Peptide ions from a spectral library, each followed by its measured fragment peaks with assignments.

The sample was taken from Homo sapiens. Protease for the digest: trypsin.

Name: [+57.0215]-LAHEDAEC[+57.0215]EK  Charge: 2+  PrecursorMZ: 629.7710
-----
(509.202,1000) "y8^2+",
(578.761,692),
(622.287,623),
(636.259,499) "y5",
(881.337,451) "y7 isotope",
(489.689,436),
(880.327,421) "y7",
(499.191,414),
(544.714,343) "y9^2+",
(621.263,317) "parent-NH3^2+",
(871.275,303),
(527.199,300),
(496.751,298),
(536.212,289) "y9-NH3^2+",
(412.153,288),
(382.631,279),
(455.166,272),
(1018.411,271),
(436.190,268) "y3",
(1017.391,266) "y8",
(514.188,262),
(787.392,252),
(540.230,248),
(598.791,248),
(510.692,244),
(545.268,244),
(576.757,244),
(394.207,235),
(823.405,234),
(427.190,232),
(515.265,225),
(608.242,225),
(500.283,222),
(821.297,218),
(1089.431,215) "y9 isotope",
(638.290,212),
(540.688,211),
(1000.420,210),
(214.169,207),
(604.300,205),
(862.327,205) "y7-H2O",
(850.404,204),
(540.714,203),
(580.262,200),
(835.270,200),
(608.265,194),
(457.161,193),
(318.177,191),
(435.228,190),
(742.245,188),
(1090.451,188),
(910.354,184),
(977.473,181),
(521.294,180),
(1088.429,180) "y9",
(577.295,179),
(899.488,173),
(569.186,169),
(439.798,164),
(624.273,164),
(385.196,163),
(584.274,160),
(712.324,160),
(788.407,160)
-----
Match probability: 85%